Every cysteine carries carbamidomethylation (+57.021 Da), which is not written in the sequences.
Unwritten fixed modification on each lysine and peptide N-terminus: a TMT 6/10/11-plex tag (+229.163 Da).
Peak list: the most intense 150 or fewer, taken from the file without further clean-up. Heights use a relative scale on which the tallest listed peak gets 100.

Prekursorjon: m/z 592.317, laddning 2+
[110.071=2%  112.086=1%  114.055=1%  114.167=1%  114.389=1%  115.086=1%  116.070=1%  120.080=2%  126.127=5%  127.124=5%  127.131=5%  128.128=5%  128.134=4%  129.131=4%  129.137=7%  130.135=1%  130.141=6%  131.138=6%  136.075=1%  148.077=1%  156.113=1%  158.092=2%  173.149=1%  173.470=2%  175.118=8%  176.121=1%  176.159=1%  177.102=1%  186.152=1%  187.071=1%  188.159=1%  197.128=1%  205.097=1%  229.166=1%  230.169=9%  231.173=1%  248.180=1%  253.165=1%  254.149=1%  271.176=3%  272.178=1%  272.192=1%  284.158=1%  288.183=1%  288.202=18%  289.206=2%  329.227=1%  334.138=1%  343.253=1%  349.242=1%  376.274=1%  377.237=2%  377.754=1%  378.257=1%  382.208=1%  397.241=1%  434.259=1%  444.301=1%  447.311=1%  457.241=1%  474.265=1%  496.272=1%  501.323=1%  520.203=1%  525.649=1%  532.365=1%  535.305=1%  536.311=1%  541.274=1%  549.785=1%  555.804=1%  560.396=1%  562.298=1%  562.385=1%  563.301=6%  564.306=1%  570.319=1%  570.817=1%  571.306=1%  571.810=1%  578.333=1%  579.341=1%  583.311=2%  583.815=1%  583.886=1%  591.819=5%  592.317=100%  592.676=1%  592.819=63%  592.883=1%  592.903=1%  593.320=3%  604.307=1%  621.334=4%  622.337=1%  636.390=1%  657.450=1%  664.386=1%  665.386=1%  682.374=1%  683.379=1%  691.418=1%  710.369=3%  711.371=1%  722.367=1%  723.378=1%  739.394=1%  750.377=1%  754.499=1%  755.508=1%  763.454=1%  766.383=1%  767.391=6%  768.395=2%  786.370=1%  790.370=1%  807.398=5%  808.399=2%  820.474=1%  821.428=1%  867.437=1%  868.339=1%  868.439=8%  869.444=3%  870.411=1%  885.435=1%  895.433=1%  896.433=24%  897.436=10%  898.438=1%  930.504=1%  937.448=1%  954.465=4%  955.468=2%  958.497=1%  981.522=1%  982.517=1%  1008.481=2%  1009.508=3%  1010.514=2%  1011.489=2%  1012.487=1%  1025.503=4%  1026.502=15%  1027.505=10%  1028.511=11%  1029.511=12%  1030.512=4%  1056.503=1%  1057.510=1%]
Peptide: FGEFGEIR
Match confidence: near certain, 99%
Formula: C52[13C]4H83N12[15N]O15 | Calculated mass: 1182.6236 Da | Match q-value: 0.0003 | Source protein: Putative RNA binding protein (CTHT_0073330, G0SHT8) | Residues: 74-81 | Protein's organism: Chaetomium thermophilum | Order taken from the database: none
Identified fragments:
112.086: R-NH3 immonium
120.080: F immonium
126.127: reporter
127.124: reporter
127.131: reporter
128.128: reporter
128.134: reporter
129.131: reporter
129.137: reporter
130.135: reporter
130.141: reporter
131.138: reporter
158.092: y1-NH3
175.118: y1
176.121: y1 iso1
177.102: int. FG-CO
187.071: int. GE
205.097: int. FG
230.169: whole tag
231.173: whole tag iso1
271.176: y2-NH3
272.178: y2-NH3 iso1
288.202: y2
289.206: y2 iso1
334.138: int. GEF
349.242: a1
377.237: b1
434.259: b2
457.241: y4-NH3
474.265: y4
535.305: a3
536.311: a3 iso1
563.301: b3
564.306: b3 iso1
583.311: prec-H2O++
583.815: prec-H2O++ iso1
592.317: prec++
592.819: prec++ iso1
593.320: prec++ iso2
604.307: y5-NH3
621.334: y5
622.337: y5 iso1
682.374: a4
683.379: a4 iso1
710.369: b4
711.371: b4 iso1
739.394: a5
750.377: y6
767.391: b5
768.395: b5 iso1
790.370: y7-NH3
807.398: y7
808.399: y7 iso1
868.439: a6
869.444: a6 iso1
896.433: b6
897.436: b6 iso1
898.438: b6 iso2
981.522: a7
982.517: a7 iso1
1009.508: b7
1010.514: b7 iso1

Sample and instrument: Source species: Thermochaetoides thermophila. Sample conditions: strain: CGMCC 3.17990; material: mycelium; medium: CCM medium; time: 3 days growth; temperature: 30, 50 and 55 °C mixed in one TMT set; fraction: 17. Digestion protease: trypsin. The peptide ions were fragmented by HCD; the mass spectrometer was Q Exactive Plus.